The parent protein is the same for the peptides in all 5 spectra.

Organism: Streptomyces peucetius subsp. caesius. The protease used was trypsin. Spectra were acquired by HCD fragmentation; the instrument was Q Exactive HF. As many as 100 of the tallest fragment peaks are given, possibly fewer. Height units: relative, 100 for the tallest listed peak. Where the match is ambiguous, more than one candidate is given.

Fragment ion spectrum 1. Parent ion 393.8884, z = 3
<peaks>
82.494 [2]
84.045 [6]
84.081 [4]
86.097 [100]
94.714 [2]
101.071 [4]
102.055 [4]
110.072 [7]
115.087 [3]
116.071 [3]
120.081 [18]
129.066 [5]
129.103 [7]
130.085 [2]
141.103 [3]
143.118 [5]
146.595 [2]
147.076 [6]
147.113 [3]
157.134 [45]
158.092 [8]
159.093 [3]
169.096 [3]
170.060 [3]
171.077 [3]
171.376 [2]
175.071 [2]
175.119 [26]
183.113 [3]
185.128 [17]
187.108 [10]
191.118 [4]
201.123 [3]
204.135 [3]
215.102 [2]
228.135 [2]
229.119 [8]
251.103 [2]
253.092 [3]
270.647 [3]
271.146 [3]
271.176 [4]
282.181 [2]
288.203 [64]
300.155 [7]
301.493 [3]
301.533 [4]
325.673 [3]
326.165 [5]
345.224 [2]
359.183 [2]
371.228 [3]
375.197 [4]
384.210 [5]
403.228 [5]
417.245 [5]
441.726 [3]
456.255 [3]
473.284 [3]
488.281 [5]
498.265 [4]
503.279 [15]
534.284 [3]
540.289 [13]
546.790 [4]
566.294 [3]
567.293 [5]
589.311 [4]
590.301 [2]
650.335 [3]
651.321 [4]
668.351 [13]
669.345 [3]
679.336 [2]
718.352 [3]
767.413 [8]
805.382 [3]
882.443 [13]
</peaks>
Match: LALDVQHDLR (prob. 0.99)
What each peak is:
ion	m/z
imm. Q-NH3	84.045
imm. L/I	86.097
imm. Q	101.071
imm. H	110.072
a2	157.134
y1-NH3	158.092
y1	175.119
b2	185.128
int(DV-CO)	187.108
int(LD-CO)	201.123
int(DV)	215.102
int(VQ)	228.135
int(LD)	229.119
int(HD)	253.092
y4²⁺	270.647
y2-NH3	271.176
y2	288.203
int(ALD)	300.155
y5-H2O²⁺	325.673
y5-NH3²⁺	326.165
y6²⁺	384.210
y3	403.228
y7²⁺	441.726
y8²⁺	498.265
b9²⁺	503.279
y4	540.289
y5-H2O	650.335
y5-NH3	651.321
y5	668.351
y6	767.413
y7	882.443

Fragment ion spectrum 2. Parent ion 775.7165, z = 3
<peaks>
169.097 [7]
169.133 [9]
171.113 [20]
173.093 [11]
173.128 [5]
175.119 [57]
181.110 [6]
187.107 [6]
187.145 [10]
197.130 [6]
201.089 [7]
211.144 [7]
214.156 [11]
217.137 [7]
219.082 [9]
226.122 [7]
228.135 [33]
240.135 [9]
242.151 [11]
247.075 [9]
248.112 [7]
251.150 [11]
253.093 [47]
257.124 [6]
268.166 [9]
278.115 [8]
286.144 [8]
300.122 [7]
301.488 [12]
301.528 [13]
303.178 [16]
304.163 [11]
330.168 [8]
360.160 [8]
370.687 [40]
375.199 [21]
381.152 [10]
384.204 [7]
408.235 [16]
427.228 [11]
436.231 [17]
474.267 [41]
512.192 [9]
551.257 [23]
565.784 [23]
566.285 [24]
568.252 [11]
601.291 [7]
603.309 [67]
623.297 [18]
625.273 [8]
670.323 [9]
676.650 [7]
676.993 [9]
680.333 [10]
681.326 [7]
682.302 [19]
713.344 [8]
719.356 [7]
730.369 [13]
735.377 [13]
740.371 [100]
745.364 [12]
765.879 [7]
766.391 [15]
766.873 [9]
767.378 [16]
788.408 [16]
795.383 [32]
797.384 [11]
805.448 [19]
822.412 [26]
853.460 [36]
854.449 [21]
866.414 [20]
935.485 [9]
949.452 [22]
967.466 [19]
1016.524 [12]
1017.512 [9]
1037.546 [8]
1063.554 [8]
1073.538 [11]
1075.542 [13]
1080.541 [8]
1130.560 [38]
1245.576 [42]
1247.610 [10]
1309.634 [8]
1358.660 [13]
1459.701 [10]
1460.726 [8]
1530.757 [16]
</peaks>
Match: AVGAHDMIATLDGGYLHEVAER (prob. 0.99)
What each peak is:
ion	m/z
b2	171.113
int(AT)	173.093
y1	175.119
int(AE)	201.089
int(DM-CO)	219.082
b3	228.135
int(DM)	247.075
int(LH)	251.150
int(HD)	253.093
int(GGY)	278.115
y2	304.163
int(TLD)	330.168
int(DMI)	360.160
y6²⁺	370.687
y3	375.199
int(GAHD)	381.152
a5	408.235
y7²⁺	427.228
b5	436.231
y4	474.267
b6	551.257
y10²⁺	565.784
y10²⁺ isotope	566.285
y5	603.309
y11²⁺	623.297
b7	682.302
y13²⁺	730.369
y6	740.371
y14²⁺	765.879
b8	795.383
y15²⁺	822.412
y7	853.460
b9	866.414
b10-H2O	949.452
b10	967.466
y8	1016.524
y9	1073.538
b11	1080.541
y10	1130.560
y11	1245.576
b14	1309.634
y12	1358.660
y13	1459.701
y14	1530.757

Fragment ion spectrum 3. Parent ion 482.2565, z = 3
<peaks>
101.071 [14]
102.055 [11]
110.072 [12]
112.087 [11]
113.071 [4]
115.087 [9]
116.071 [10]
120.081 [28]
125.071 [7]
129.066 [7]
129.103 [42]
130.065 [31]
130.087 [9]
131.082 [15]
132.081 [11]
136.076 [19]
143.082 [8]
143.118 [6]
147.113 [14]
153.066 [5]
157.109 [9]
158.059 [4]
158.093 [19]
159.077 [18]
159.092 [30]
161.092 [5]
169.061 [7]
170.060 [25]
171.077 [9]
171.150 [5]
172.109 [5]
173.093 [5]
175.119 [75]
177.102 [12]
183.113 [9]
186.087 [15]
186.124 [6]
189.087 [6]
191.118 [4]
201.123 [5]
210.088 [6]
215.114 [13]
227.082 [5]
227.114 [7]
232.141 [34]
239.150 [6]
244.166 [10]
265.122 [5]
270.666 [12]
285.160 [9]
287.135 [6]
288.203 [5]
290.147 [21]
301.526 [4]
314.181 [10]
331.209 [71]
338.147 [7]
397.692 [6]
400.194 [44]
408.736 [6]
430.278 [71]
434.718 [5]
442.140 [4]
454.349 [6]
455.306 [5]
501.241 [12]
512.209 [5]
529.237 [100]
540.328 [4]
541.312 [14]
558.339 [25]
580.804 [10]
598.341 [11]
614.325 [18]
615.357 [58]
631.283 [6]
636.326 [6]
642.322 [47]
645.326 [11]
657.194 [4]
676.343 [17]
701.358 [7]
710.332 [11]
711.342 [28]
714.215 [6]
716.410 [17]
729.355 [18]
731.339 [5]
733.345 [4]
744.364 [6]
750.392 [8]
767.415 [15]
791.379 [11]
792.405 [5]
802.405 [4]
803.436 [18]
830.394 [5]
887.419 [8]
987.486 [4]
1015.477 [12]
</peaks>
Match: RQDELSTGQVVGR (prob. 0.99)
What each peak is:
ion	m/z
imm. Q	101.071
imm. E	102.055
imm. R-NH3	112.087
int(TG-CO)	131.082
y1-H2O	157.109
y1-NH3	158.093
int(TG)	159.077
int(ST-CO)	161.092
int(ST-H2O)	171.077
y1	175.119
int(LS-H2O)	183.113
int(GQ)	186.087
int(ST)	189.087
int(LS)	201.123
y2-NH3	215.114
y2	232.141
b4²⁺	265.122
int(TGQ)	287.135
y3-NH3	314.181
y3	331.209
b3	400.194
y4	430.278
a4	501.241
b4-NH3	512.209
b4	529.237
y5-NH3	541.312
y5	558.339
y11²⁺	580.804
a5	614.325
y6	615.357
b5	642.322
a6	701.358
b6-H2O	711.342
y7	716.410
b6	729.355
a7	802.405
y8	803.436
b7	830.394
b8	887.419
a9	987.486
b9	1015.477

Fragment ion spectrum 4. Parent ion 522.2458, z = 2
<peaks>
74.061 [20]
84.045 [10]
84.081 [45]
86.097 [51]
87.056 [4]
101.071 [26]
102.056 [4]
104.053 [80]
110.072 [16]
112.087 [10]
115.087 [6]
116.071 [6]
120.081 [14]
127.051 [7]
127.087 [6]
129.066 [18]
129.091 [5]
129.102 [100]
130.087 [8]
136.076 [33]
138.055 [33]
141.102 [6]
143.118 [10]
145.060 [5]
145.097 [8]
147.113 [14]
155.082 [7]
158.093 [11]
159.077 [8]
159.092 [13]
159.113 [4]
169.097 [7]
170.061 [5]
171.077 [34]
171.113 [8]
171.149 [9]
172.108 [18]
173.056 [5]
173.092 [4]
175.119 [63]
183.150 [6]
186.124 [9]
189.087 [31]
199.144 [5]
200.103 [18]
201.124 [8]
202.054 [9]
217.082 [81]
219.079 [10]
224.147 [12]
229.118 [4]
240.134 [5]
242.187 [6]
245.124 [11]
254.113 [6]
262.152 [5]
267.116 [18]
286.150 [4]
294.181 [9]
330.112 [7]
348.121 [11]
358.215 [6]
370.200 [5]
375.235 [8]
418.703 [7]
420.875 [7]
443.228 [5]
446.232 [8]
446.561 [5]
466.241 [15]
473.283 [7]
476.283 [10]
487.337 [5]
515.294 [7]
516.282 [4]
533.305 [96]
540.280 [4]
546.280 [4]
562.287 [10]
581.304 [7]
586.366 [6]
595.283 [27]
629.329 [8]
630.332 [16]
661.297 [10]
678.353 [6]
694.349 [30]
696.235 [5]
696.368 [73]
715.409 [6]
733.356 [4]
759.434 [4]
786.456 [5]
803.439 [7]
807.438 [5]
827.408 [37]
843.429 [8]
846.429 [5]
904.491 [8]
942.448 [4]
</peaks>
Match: TDMYGTISR (prob. 0.99)
What each peak is:
ion	m/z
a1	74.061
imm. L/I	86.097
imm. M	104.053
imm. R-NH3	112.087
imm. Y	136.076
y1-NH3	158.093
int(GT)	159.077
y1	175.119
a2	189.087
int(IS)	201.124
b2	217.082
y2-NH3	245.124
y2	262.152
b3-H2O	330.112
b3	348.121
y3	375.235
y4	476.283
y5-H2O	515.294
y5-NH3	516.282
y5	533.305
y6-H2O	678.353
y6	696.368
y7	827.408

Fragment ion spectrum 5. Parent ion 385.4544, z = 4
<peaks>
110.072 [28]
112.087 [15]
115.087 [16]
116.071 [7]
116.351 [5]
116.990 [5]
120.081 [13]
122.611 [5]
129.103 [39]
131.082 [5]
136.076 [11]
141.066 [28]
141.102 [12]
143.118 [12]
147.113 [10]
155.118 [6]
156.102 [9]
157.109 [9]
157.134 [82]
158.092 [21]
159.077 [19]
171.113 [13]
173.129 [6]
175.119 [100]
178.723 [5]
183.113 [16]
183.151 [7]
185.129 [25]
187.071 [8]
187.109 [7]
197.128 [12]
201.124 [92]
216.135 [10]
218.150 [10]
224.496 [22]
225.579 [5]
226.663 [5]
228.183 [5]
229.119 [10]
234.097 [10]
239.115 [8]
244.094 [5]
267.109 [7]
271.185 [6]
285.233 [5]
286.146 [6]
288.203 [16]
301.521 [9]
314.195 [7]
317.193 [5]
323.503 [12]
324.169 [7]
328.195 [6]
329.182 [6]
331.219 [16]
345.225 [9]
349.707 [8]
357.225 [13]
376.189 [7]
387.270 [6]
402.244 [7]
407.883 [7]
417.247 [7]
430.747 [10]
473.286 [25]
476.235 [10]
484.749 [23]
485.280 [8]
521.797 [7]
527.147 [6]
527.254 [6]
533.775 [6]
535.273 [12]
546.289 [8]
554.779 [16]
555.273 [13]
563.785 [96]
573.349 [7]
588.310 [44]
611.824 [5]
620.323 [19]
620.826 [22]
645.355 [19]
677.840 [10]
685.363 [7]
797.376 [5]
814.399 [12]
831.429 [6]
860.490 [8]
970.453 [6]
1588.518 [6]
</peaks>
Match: LADIGTHEELERR (prob. 0.99)
What each peak is:
ion	m/z
imm. H	110.072
imm. R-NH3	112.087
int(GT-CO)	131.082
int(GT-H2O)	141.066
int(IG-CO)	143.118
y1-H2O	157.109
a2	157.134
y1-NH3	158.092
int(GT)	159.077
int(IG)	171.113
y1	175.119
b2	185.129
int(AD)	187.071
int(DI-CO)	201.124
int(DI)	229.119
int(TH)	239.115
int(HE)	267.109
y2-NH3	314.195
y7³⁺	323.503
y2	331.219
y9³⁺	376.189
y7-NH3²⁺	476.235
y7²⁺	484.749
y8²⁺	535.273
y9-H2O²⁺	554.779
y9-NH3²⁺	555.273
y9²⁺	563.785
y4	573.349
y10²⁺	620.323
y10²⁺ isotope	620.826
y11²⁺	677.840
y5-NH3	685.363
y6-NH3	814.399
y6	831.429

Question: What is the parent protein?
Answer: ABC transporter ATP-binding protein/permease (OGH68_12480, A0ABY6I5E4).

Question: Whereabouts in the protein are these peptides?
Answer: LALDVQHDLR (89-98), TDMYGTISR (99-107), RQDELSTGQVVGR (112-124), LADIGTHEELERR (551-563), AVGAHDMIATLDGGYLHEVAER (1114-1135).

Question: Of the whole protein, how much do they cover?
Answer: In residues: 67 of 1253, or 5%.